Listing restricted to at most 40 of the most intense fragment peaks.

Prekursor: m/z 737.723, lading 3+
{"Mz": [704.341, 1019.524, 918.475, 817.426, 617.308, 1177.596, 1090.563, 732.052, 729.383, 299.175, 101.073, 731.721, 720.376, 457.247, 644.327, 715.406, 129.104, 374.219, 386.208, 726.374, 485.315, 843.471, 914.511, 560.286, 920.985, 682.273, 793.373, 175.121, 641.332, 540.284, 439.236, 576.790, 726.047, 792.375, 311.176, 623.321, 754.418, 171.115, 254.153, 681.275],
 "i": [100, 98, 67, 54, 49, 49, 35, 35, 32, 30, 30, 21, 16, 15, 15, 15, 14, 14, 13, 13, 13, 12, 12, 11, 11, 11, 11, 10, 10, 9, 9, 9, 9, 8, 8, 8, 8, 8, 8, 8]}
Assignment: QNKPSKEELDQAQETPAGIK
Confidence in the match: fairly confident, 90%
PTMs: none
Calculated mass: 2210.1179 Da
Matched intensity: 19%
Backbone bonds with an ion: 5 of 19
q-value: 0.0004
From protein: RNA polymerase sigma factor SigA (rpoD, A0AB35G0F0)
Neutral mass: 2210.147 Da
Order taken from the database: Q1-K3, P4-Q11, E14-T15, P16-K20
Fragment ions: 101.07 -> a(1) | 129.10 -> y(1)-18 | 485.32 -> y(5) | 576.79 -> b(10)-17^2+ | 715.41 -> y(7) | 731.72 -> parent-18^3+ | 732.05 -> parent-17^3+ | 843.47 -> y(8) | 914.51 -> y(9) | 920.99 -> y(17)^2+

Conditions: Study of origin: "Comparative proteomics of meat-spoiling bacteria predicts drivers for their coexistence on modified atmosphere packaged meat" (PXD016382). Recorded for this sample: material: bacterial cells; medium: meat simulation medium; time: exponential growth phase. enzyme=trypsin. Peptides were fragmented with HCD and the spectra were recorded on Q Exactive HF-X.